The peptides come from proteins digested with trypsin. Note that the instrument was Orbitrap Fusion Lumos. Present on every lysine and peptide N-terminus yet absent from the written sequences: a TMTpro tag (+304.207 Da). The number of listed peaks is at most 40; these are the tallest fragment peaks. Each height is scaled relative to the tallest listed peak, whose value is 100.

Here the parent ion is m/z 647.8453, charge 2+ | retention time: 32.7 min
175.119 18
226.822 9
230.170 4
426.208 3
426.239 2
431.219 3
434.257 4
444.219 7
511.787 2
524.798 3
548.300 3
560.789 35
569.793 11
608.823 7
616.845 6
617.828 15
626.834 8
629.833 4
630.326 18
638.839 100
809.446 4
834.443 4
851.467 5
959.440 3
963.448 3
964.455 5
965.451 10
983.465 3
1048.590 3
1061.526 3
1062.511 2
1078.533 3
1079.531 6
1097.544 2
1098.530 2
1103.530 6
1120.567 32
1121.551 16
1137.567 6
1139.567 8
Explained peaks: 175.119 y1; 444.219 y4; 431.219 y7++; 434.257 b1; 548.300 b2; 851.467 b4; 426.239 b4++; 1120.567 b7; 560.789 b7++; 426.208 y4-H2O; 834.443 b4-NH3; 638.839 precursor-H2O++
Matches:
1) ENFRPGDR, leaning, 80%